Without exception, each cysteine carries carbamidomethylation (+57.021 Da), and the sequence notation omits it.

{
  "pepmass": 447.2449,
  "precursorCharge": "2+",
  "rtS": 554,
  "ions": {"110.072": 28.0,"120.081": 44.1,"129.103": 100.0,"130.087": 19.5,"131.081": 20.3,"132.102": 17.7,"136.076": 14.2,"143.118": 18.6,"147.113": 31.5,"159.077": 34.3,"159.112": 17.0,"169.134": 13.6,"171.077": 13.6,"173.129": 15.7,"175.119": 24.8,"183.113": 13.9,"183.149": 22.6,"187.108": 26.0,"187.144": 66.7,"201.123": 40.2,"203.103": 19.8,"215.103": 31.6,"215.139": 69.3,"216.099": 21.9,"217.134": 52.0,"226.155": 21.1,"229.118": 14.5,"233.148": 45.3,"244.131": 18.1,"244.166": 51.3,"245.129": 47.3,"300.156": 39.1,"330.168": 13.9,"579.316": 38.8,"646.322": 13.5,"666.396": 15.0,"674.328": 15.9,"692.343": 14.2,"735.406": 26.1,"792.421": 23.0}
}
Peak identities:
y1	147.113
y2	244.166
y5	579.316
y7	735.406
y8	792.421
b2	159.077
b3	216.099
y1-H2O	129.103
y1-NH3	130.087
y2-H2O	226.155
a2	131.081
int(GVS)	244.131
immonium F	120.081
Suggested sequence: TGGVSFTPK
Estimated probability: 0.90
Modified residues: none | Intensity explained: 38% | Cleavages seen: 6 of 8 | Taxon: Saccharomyces cerevisiae | Cleavage: one end was not made by the enzyme

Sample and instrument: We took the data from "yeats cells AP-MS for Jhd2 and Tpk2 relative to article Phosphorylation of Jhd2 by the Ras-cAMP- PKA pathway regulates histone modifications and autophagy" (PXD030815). organism=Saccharomyces cerevisiae. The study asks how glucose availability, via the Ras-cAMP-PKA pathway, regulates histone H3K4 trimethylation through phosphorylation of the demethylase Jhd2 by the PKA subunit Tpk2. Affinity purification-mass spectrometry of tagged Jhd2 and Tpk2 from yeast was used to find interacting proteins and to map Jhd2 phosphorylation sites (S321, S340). Conditions of this sample: material: affinity-purified protein complexes from cell lysate; medium: YPD rich medium; time: grown to OD600 1.0; extract: anti-FLAG or IgG bead affinity purification, on-bead trypsin digest. Digestion: trypsin. Fragmentation by HCD; spectra measured on Q Exactive HF.